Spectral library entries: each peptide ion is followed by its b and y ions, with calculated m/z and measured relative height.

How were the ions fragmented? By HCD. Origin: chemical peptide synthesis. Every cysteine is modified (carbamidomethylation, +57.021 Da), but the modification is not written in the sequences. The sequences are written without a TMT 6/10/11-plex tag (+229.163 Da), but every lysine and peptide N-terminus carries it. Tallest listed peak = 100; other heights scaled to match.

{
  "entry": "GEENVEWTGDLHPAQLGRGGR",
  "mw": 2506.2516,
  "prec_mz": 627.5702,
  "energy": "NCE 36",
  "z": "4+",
  "mz": [659.320,717.882,887.431,456.262,667.358,581.334,810.921,758.388,545.277,524.792,875.443,911.517,759.380,416.234,638.847,478.924,175.119,350.197,1073.510,287.192,289.162,445.241,1346.606,407.736,502.284,540.950,743.427,1046.520,387.892,426.234,615.369,740.373,814.464,924.977,1048.576,1459.690],
  "intensity": [100,64,64,61,57,55,50,39,25,23,19,18,13,11,10,6,4,4,4,3,3,3,3,2,2,2,2,2,1,1,1,1,1,1,1,1],
  "ion": ["b4","y14++","b6","y9++","y13++","y11++","y15++","b5","b3","y10++","y16++","y9","b19+++","b2","y12++","y14+++","y1","y10+++","b7","b1","y3","y13+++","b10","y8++","y5","y15+++","y7","y19++","y11+++","y12+++","y6","b18+++","y8","y17++","y10","b11"]
}

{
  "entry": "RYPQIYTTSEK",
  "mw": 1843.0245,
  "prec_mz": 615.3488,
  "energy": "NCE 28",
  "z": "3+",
  "mz": [525.800,592.350,693.398,794.446,576.324,626.848,376.276,444.269,387.727,505.318,734.885,957.509,670.364,323.697,887.530,386.271,648.356,549.335,774.446,347.203,1050.593,1070.593,275.171,296.679,397.727,479.258,193.639],
  "intensity": [100,88,78,76,68,59,56,49,41,39,30,30,15,13,13,10,10,9,9,8,8,8,6,5,5,4,3],
  "ion": ["b6++","y3","y4","y5","b7++","b8++","y1","b5++","b4++","y2","b10++","y6","b9++","b3++","b5","b1","y9++","b2","b4","y4++","b6","y7","b2++","y3++","y5++","y6++","b1++"]
}

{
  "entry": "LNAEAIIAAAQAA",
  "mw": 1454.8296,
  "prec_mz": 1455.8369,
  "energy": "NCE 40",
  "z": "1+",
  "mz": [657.377,728.414,457.297,343.254,528.334,841.498,954.582,1025.619],
  "intensity": [100,71,42,29,27,22,6,3],
  "ion": ["b4","b5","b2","b1","b3","b6","b7","b8"]
}

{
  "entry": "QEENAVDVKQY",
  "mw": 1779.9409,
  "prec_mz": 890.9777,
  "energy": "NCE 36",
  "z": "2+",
  "mz": [1015.489,766.466,801.394,730.357,667.398,881.493,358.229,736.411,900.462,487.271,616.314,1114.558,800.441,980.561,1051.599,1423.727,1165.641,1294.684],
  "intensity": [100,60,48,41,39,35,33,33,32,30,28,27,20,13,12,11,10,8],
  "ion": ["b7","y4","b5","b4","y3","y5","b1","b9++","b6","b2","b3","b8","b10++","y6","y7","y10","y8","y9"]
}

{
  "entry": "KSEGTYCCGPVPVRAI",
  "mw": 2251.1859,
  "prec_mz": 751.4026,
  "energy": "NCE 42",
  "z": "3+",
  "mz": [555.361,481.290,808.504,562.821,751.482,402.255,430.766,751.363,642.837,968.535,1128.565,359.240,587.428,722.852,961.572,458.309,860.524,654.430,337.734,803.503,294.218,1291.629,1449.698,674.460,849.423,1124.635,799.889,278.184,132.102,203.139,1284.666,1665.772,1392.676,1501.718],
  "intensity": [100,73,49,45,41,39,31,29,28,28,22,20,19,15,12,10,10,9,8,8,7,7,7,6,6,6,5,4,3,3,3,3,2,2],
  "ion": ["y5","b5++","y8","b6++","y7","b3++","b4++","b9++","b7++","y9","y10","y3","b1","b8++","b5","y4","b4","y6","b2++","b3","b1++","y11","y13","b2","b11++","b6","b10++","y5++","y1","y2","b7","y15","y12","b9"]
}

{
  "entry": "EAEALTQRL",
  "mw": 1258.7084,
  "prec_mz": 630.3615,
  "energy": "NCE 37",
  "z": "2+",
  "mz": [559.292,743.414,359.213,564.814,901.510,701.430,430.250,844.461,288.203,517.309,830.473,972.520,416.262,132.102],
  "intensity": [100,100,85,65,50,45,35,35,15,15,15,15,10,5],
  "ion": ["b3","b5","b1","b8++","y8","y6","b2","b6","y2","y4","y7","b7","y3","y1"]
}

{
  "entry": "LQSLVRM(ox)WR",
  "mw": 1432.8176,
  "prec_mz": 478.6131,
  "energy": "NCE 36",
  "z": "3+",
  "mz": [558.345,671.429,471.313,175.119,463.803,343.254,361.198,770.497,630.360,508.234,537.321,546.293],
  "intensity": [100,50,45,42,32,25,18,16,6,5,5,2],
  "ion": ["b3","b4","b2","y1","b6++","b1","y2","b5","b8++","y3","b7++","y8++"]
}

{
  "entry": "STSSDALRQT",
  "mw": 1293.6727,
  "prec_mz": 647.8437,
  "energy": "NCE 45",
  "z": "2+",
  "mz": [707.341,778.378,588.346,317.202,418.250,505.282,592.314,891.462,524.285,248.124,404.225,120.066,517.309,877.437,439.222,703.373,790.405,978.485],
  "intensity": [100,35,34,23,13,12,8,8,7,5,5,4,3,3,2,2,2,2],
  "ion": ["b5","b6","y5","b1","b2","b3","b4","b7","b8++","y2","y3","y1","y4","y8","y8++","y6","y7","y9"]
}

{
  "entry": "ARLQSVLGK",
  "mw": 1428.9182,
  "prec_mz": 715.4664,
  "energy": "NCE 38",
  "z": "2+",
  "mz": [376.276,433.297,457.308,546.381,973.624,698.451,860.540,301.207,732.482,997.636,565.366,1054.657,645.450,570.393,884.552,785.483,499.321],
  "intensity": [100,66,56,48,32,30,29,28,28,21,20,16,15,14,11,9,8],
  "ion": ["y1","y2","b2","y3","y7","b4","y6","b1","y5","b7","y8++","b8","y4","b3","b6","b5","b7++"]
}

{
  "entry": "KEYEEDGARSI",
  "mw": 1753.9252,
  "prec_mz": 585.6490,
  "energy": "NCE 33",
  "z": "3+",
  "mz": [626.827,503.294,358.739,504.792,569.313,219.134,440.271,655.337,294.218,690.856,618.321,747.363,132.102,1039.469,876.406,375.235,1168.512],
  "intensity": [100,73,42,25,22,15,12,12,11,11,9,7,5,5,3,2,2],
  "ion": ["b6++","y5","b2++","b4++","b5++","y2","b3++","b7++","b1++","b8++","y6","y7","y1","y9","y8","y3","y10"]
}

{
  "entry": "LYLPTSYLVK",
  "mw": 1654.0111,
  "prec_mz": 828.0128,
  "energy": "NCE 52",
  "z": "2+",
  "mz": [343.254,506.318,376.276,619.402,475.344,588.428],
  "intensity": [100,33,16,8,7,2],
  "ion": ["b1","b2","y1","b3","y2","y3"]
}

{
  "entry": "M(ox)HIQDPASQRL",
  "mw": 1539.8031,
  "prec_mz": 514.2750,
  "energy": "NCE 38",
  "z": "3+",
  "mz": [671.383,514.265,574.331,503.294,257.636,336.195,435.721,377.206,786.410,627.349,378.207,914.469,314.178,416.262,288.203,870.434,457.738],
  "intensity": [100,61,17,16,15,13,13,12,11,9,8,8,4,3,2,2,1],
  "ion": ["y6","b2","y5","y4","b2++","y6++","b5++","b1","y7","b3","b4++","y8","b3++","y3","y2","b5","y8++"]
}

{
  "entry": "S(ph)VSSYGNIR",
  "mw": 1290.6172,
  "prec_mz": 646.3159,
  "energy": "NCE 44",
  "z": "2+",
  "mz": [175.119,796.395,397.169,288.203,459.267,895.463,709.363,622.331,402.246,890.386],
  "intensity": [100,22,17,14,14,14,11,9,4,3],
  "ion": ["y1","y7","b1","y2","y4","y8","y6","y5","y3","b6"]
}

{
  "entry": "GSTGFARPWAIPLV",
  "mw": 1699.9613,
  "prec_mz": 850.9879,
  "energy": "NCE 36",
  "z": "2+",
  "mz": [630.838,595.319,502.280,328.223,1260.669,906.500,453.753,687.380,1373.753,231.170,1189.632,441.307,735.906,792.448],
  "intensity": [100,70,40,34,23,21,19,18,18,11,5,3,2,1],
  "ion": ["b10++","b9++","b8++","y3","b10","b7","b7++","b11++","b11","y2","b9","y4","b12++","b13++"]
}